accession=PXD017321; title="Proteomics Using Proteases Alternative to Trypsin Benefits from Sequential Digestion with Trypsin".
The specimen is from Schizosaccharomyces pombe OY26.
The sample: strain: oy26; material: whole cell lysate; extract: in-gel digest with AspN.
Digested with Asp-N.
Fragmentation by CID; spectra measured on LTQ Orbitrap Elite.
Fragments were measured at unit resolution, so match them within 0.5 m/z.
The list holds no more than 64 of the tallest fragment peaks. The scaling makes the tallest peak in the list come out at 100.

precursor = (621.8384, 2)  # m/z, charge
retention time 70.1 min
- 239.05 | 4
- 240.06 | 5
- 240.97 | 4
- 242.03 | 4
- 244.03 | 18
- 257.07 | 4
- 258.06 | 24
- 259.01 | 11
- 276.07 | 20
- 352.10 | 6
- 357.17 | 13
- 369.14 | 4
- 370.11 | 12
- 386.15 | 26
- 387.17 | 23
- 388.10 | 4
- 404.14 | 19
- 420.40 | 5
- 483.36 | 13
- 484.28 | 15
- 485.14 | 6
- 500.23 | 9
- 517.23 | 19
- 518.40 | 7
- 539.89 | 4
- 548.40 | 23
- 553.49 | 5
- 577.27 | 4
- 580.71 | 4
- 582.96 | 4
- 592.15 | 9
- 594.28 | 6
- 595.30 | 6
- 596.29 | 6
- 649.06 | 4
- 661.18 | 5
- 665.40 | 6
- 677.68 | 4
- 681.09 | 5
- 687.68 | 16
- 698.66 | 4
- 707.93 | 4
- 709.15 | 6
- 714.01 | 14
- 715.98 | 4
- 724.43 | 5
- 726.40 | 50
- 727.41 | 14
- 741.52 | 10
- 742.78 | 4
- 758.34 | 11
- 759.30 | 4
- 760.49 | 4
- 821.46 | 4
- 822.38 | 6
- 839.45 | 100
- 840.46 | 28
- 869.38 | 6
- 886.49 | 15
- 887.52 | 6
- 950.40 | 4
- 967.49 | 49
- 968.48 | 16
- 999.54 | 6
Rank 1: DQIKQIIQQE [very high]
Modified residues: none; Elemental formula: C53H91N15O19; Precursor mass error: +0.5 ppm; Matched intensity: 68%; Cleavages seen: 7 of 9; Protein: V-type proton ATPase catalytic subunit A (vma1, P31406); Protein's organism: Schizosaccharomyces pombe; Order not fixed by the main ion series: D1-Q2, Q5-I6
Peaks accounted for: y2 (276.07) | y3 (404.14) | y4 (517.23) | y6 (758.34) | y7 (886.49) | y8 (999.54) | b2 (244.03) | b3 (357.17) | b6 (726.40) | b7 (839.45) | b8 (967.49) | b8++ (484.28) | b9++ (548.40) | y2-H2O (258.06) | y3-H2O (386.15) | y7-NH3 (869.38) | b5-H2O (595.30) | b7-H2O (821.46) | b7-NH3 (822.38) | b8-NH3 (950.40) | y4-NH3 or y8++ (500.23) | y4 iso1 (518.40) | b6 iso1 (727.41) | y6 iso1 (759.30) | b7 iso1 (840.46) | y7 iso1 (887.52) | b8 iso1 (968.48)